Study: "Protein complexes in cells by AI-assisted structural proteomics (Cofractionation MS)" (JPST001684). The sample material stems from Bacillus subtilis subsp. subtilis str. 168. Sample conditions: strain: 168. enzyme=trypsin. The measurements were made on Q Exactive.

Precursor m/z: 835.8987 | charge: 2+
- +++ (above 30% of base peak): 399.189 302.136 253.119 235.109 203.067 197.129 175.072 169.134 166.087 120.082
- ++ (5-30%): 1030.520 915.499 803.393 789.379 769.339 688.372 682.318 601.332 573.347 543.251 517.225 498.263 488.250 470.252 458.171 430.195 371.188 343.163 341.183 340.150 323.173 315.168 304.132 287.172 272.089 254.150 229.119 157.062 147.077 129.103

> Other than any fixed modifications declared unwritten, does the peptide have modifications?
None.

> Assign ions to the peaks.
166.087 [y1 +F]; 253.119 [y2 +S]; 340.150 [y3 +S]; 769.339 [y8]; 203.067 [b2 +SD]; 302.136 [b3 +V]; 399.189 [b4 +P]; 789.379 [b8]; 235.109 [y2-H2O]; 175.072 [a2]; 169.134 [internal VP-CO]; 197.129 [internal VP]; 229.119 [internal ID]; 254.150 [internal PVG]; 315.168 [internal LSGG]; 341.183 [internal PVGS]; 343.163 [internal GGID]; 488.250 [internal PVGSF]; 601.332 [internal PVGSFL]; 120.082 [immonium F]

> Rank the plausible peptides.
SDVPVGSFLSGGIDSSF, 99%

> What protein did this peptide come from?
Asparagine synthetase [glutamine-hydrolyzing] 1 (asnB, P54420), residues 255 to 271.

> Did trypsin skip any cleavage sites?
No missed cleavages.

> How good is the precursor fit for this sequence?
theoretical_mz=835.8990; error=-0.4 ppm.

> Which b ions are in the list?
b2, b3, b4 and b8.